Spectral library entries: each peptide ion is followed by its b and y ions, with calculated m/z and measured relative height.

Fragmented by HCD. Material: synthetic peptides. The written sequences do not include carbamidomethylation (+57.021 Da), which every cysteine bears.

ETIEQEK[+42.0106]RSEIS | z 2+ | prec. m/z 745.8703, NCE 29
106.050 / 6 "y1"
219.134 / 44 "y2"
231.098 / 43 "b2"
344.182 / 16 "b3"
348.177 / 2 "y3"
473.224 / 15 "b4"
509.762 / 4 "y8^2"
528.770 / 16 "b8^2"
572.286 / 26 "b9^2"
574.283 / 1 "y9^2"
591.310 / 39 "y5"
601.283 / 9 "b5"
630.825 / 3 "y10^2"
636.807 / 37 "b10^2"
693.349 / 5 "b11^2"
730.325 / 4 "b6"
761.415 / 42 "y6"
890.458 / 59 "y7"
900.431 / 4 "b7"
1018.516 / 75 "y8"
1056.532 / 23 "b8"
1143.564 / 13 "b9"
1147.559 / 97 "y9"
1260.643 / 23 "y10"
1272.607 / 100 "b10"

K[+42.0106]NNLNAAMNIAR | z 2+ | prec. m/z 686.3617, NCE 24
175.119 / 15 "y1"
246.156 / 24 "y2"
285.156 / 51 "b2"
359.240 / 10 "y3"
399.199 / 30 "b3"
473.283 / 25 "y4"
512.283 / 40 "b4"
604.324 / 39 "y5"
626.326 / 14 "b5"
675.361 / 55 "y6"
697.363 / 15 "b6"
746.398 / 56 "y7"
768.400 / 4 "b7"
860.441 / 100 "y8"
973.525 / 35 "y9"
1013.483 / 5 "b9"
1087.568 / 60 "y10"
1126.567 / 6 "b10"
1201.611 / 18 "y11"

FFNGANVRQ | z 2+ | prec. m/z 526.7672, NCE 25
147.076 / 19 "y1"
295.144 / 28 "b2"
303.178 / 8 "y2"
379.699 / 7 "y7^2"
402.246 / 4 "y3"
409.187 / 8 "b3"
453.233 / 7 "y8^2"
453.733 / 4 "b8^2"
466.208 / 2 "b4"
516.289 / 12 "y4"
587.326 / 7 "y5"
644.347 / 36 "y6"
758.390 / 100 "y7"
905.459 / 11 "y8"
906.458 / 10 "b8"

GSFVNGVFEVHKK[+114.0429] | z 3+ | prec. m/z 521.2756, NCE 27
145.061 / 5 "b2"
261.156 / 13 "y1"
292.129 / 10 "b3"
313.193 / 4 "y4^2"
389.251 / 7 "y2"
391.198 / 5 "b4"
451.248 / 10 "y6^2"
500.782 / 7 "y7^2"
526.310 / 16 "y3"
529.293 / 32 "y8^2"
586.315 / 100 "y9^2"
625.378 / 9 "y4"
635.849 / 60 "y10^2"
709.383 / 38 "y11^2"
754.421 / 9 "y5"
901.489 / 31 "y6"
1057.579 / 6 "y8"
1171.622 / 6 "y9"

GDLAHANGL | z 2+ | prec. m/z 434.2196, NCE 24
132.102 / 76 "y1"
173.056 / 52 "b2"
189.123 / 66 "y2"
286.140 / 25 "b3"
303.166 / 4 "y3"
348.195 / 31 "y7^2"
357.177 / 7 "b4"
368.672 / 10 "b8^2"
405.709 / 5 "y8^2"
494.236 / 31 "b5"
511.262 / 19 "y5"
565.273 / 94 "b6"
582.299 / 80 "y6"
679.316 / 74 "b7"
695.383 / 68 "y7"
736.337 / 100 "b8"